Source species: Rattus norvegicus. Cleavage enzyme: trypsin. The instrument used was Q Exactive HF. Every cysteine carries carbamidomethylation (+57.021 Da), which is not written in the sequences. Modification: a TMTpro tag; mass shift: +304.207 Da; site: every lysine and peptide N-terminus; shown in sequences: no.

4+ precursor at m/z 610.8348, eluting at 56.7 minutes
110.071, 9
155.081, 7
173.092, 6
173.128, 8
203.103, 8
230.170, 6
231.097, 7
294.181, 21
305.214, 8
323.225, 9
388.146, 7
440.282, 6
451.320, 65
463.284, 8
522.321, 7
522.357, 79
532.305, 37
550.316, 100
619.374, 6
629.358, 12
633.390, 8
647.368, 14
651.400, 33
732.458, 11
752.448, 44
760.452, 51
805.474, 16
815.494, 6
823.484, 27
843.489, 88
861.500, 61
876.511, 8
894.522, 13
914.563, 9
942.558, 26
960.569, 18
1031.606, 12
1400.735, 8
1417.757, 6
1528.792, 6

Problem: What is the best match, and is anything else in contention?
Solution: TGSPLTVATGNDQAATEAK
Match probability: 0.99

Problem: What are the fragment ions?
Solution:
| m/z | ion |
|---|---|
| 451.320 | y_1 |
| 522.357 | y_2 |
| 651.400 | y_3 |
| 752.448 | y_4 |
| 823.484 | y_5 |
| 894.522 | y_6 |
| 463.284 | b_2 |
| 550.316 | b_3 |
| 647.368 | b_4 |
| 760.452 | b_5 |
| 861.500 | b_6 |
| 960.569 | b_7 |
| 1031.606 | b_8 |
| 633.390 | y_3-H2O |
| 805.474 | y_5-H2O |
| 876.511 | y_6-H2O |
| 532.305 | b_3-H2O |
| 629.358 | b_4-H2O |
| 843.489 | b_6-H2O |
| 942.558 | b_7-H2O |
| 1400.735 | b_12-H2O |
| 1528.792 | b_13-H2O |
| 522.321 | a_3 |
| 619.374 | a_4 |
| 732.458 | a_5 |
| 155.081 | int AT-H2O |
| 173.092 | int AT |
| 203.103 | int TE-CO |
| 231.097 | int TE |
| 388.146 | int TGND |
| 305.214 | tag ion |